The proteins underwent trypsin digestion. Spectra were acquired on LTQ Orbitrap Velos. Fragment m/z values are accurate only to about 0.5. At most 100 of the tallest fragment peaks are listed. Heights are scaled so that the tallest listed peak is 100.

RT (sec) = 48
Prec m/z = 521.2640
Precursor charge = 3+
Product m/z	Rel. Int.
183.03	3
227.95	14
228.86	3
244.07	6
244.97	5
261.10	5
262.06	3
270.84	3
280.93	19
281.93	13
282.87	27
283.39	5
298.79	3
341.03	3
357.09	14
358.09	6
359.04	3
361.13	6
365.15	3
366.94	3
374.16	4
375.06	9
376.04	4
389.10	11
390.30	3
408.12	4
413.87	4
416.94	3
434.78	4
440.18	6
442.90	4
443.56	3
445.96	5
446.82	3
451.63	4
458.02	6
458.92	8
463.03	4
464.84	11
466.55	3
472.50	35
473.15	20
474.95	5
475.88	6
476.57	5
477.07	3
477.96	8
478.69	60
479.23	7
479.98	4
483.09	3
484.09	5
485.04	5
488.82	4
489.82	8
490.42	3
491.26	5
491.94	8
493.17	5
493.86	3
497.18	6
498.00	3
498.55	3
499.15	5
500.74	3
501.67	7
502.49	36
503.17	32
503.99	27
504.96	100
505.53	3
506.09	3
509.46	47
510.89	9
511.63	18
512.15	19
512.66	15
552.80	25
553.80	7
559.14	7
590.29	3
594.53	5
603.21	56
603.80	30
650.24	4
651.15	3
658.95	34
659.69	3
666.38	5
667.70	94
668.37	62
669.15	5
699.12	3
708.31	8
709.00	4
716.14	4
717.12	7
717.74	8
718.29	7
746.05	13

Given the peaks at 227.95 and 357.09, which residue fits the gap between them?
That is a gap of 129.14, so it matches glutamate (E) (residue mass 129.04).

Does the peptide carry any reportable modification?
Nope.

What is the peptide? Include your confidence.
AGVETTTPSKQSNNK, 0.90

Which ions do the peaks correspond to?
{"227.95": "b3", "261.10": "y2", "357.09": "b4", "375.06": "y3", "478.69": "y13+++", "502.49": "y9++", "552.80": "y10++", "590.29": "y5", "603.21": "y11++", "667.70": "y12++", "717.74": "y13++", "746.05": "y14++"}

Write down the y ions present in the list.
y2, y3, y5, y9, y10, y11, y12, y13 and y14.

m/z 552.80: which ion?
The peak at m/z 552.80 comes from y10++, that is, the last 10 residues (TTPSKQSNNK), charge 2+.

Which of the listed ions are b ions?
b3 and b4.